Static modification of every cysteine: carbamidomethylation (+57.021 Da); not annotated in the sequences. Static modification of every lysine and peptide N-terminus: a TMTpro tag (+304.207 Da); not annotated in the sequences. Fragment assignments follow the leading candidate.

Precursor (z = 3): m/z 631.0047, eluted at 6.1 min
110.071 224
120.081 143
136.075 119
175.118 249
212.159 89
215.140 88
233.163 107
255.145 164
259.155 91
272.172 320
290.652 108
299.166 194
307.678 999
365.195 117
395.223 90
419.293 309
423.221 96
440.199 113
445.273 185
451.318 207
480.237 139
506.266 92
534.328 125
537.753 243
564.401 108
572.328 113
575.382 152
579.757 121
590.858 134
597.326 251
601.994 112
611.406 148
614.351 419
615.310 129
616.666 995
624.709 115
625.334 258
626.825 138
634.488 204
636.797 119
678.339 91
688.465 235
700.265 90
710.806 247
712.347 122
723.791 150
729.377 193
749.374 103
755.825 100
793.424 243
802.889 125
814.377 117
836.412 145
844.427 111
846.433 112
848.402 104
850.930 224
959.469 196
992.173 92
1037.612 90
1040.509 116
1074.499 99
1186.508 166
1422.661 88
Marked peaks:
175.12 → y1 +R
272.17 → y2 +P
614.35 → y4 +WR
307.68 → y4++
729.38 → y5 +D
365.20 → y5++
959.47 → y7 +TE
480.24 → y7++
1074.50 → y8 +D
537.75 → y8++
575.38 → b2 +R(+0.98)L
688.47 → b3 +I
255.15 → y2-NH3
597.33 → y4-NH3
299.17 → y4-NH3++
712.35 → y5-NH3
1186.51 → y9-NH3
625.33 → precursor-NH3+++
Likeliest peptide: R(+0.98)LIEDTEDWRPR 0.90
Chemical formula: C76[13C]7H132N22[15N]2O26; Mass error: +0.1 ppm; Intensity explained: 39%; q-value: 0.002; From protein: PDZ and LIM domain protein 5 (PDLIM5, Q96HC4); Position in protein: 263-274; Order not shown by the fragments: R1-L2, T6-E7, W9-R10

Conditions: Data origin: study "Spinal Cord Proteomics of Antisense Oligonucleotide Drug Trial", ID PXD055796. The sample was prepared from Homo sapiens. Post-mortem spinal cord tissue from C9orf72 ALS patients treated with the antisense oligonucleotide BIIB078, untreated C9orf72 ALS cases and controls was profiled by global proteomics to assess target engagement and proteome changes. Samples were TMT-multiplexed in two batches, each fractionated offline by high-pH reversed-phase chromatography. Sample details: run type: fraction series; material: spinal cord tissue; extract: high-pH reversed-phase peptide fraction; fraction: 54. Digestion enzyme: trypsin. MS/MS on Orbitrap Astral, fragmentation by HCD.